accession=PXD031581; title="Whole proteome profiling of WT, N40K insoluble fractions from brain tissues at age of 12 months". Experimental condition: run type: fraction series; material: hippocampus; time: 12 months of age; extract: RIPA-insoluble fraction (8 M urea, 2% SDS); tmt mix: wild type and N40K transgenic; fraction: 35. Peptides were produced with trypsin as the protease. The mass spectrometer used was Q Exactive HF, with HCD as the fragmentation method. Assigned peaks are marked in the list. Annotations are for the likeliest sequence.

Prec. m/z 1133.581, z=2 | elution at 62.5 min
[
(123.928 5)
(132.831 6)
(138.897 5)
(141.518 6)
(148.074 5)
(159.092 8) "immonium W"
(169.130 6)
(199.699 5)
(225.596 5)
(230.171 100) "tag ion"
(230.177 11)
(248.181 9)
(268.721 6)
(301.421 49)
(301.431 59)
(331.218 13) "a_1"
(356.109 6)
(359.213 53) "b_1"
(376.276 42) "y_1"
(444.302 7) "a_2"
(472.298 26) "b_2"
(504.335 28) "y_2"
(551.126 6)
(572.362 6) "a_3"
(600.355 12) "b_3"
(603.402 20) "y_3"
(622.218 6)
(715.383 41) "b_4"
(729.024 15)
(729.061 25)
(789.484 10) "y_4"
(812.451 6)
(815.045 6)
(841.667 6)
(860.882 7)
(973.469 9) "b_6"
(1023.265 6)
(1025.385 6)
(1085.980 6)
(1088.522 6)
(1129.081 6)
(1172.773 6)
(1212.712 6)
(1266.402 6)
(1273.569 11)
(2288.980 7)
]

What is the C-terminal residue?
Lysine (K).

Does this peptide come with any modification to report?
Yes. Present: a TMT 6/10/11-plex tag on the N-terminus, carbamidomethylation on C10 and a TMT 6/10/11-plex tag on K15.

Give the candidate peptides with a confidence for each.
(tmt)-ELQDEESGSC(cam)LWVQK(tmt) (prob. 99%)